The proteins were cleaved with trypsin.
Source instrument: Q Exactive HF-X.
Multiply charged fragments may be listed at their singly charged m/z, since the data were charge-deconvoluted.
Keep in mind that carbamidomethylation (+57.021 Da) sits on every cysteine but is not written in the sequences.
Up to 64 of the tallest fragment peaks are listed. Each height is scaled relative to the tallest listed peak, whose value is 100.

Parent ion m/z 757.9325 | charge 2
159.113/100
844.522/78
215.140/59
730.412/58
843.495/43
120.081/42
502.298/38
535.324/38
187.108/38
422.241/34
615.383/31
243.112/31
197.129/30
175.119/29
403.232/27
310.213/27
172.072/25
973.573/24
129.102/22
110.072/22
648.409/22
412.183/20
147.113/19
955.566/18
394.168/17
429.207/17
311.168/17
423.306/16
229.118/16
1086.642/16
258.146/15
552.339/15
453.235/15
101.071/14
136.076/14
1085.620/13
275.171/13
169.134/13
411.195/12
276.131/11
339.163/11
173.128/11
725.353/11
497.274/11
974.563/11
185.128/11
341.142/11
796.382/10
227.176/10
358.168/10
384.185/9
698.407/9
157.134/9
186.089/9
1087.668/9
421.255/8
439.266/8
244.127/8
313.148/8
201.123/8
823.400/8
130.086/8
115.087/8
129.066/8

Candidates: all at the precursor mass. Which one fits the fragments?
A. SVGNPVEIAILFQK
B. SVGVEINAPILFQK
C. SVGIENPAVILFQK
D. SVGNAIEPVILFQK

D; SVGNAIEPVILFQK.

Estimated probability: 99%
Annotation: {"101.071": "imm(Q)", "120.081": "imm(F)", "129.102": "y1-18", "130.086": "y1-17", "147.113": "y1", "157.134": "internal AI-28", "159.113": "a2", "169.134": "internal PV-28", "172.072": "internal GN", "185.128": "internal AI", "186.089": "internal NA", "187.108": "b2", "197.129": "internal PV", "227.176": "internal IL", "244.127": "b3", "258.146": "y2-17", "275.171": "y2", "310.213": "internal PVI", "341.142": "b4-17", "358.168": "b4", "411.195": "b5-18", "412.183": "b5-17", "422.241": "y3", "429.207": "b5", "502.298": "internal ILFQ", "535.324": "y4", "648.409": "y5", "844.522": "y7", "955.566": "y8-18", "973.573": "y8", "1086.642": "y9"}